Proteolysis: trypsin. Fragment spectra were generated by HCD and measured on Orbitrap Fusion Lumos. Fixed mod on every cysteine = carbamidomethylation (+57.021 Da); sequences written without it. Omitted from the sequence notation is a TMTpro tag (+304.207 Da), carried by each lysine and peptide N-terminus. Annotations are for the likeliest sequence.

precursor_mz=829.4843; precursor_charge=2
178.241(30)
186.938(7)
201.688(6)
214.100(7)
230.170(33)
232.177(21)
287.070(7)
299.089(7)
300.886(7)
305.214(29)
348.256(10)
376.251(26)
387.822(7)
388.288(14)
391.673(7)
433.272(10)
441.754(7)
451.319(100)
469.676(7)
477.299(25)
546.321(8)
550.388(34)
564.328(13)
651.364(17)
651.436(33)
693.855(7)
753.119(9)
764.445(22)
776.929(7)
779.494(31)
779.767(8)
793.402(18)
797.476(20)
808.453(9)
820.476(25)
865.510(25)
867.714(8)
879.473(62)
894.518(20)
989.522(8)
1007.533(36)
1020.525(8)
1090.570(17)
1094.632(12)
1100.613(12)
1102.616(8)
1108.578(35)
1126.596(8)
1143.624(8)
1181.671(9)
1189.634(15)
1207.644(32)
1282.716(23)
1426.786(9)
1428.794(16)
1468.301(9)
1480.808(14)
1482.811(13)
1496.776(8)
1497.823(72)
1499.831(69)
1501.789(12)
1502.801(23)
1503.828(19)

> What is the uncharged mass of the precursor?
Subtract 1.00728 from the m/z and multiply the result by 2: 1656.954 Da.

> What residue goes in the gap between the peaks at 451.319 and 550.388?
A residue mass of 99.068, that of valine (V), matches the observed gap of 99.069.

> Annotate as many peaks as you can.
305.214 tag ion, 348.256 a1, 376.251 b1, 451.319 y1, 477.299 b2, 546.321 b3-H2O, 550.388 y2, 564.328 b3, 651.364 b4, 651.436 y3, 764.445 b5, 779.494 y4, 820.476 precursor-H2O²⁺, 879.473 b6, 894.518 y5, 989.522 b7-H2O, 1007.533 b7, 1090.570 b8-H2O, 1094.632 y7, 1108.578 b8, 1181.671 y8, 1189.634 b9-H2O, 1207.644 b9, 1282.716 y9

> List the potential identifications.
ATSSLDQTVK, very high, 99%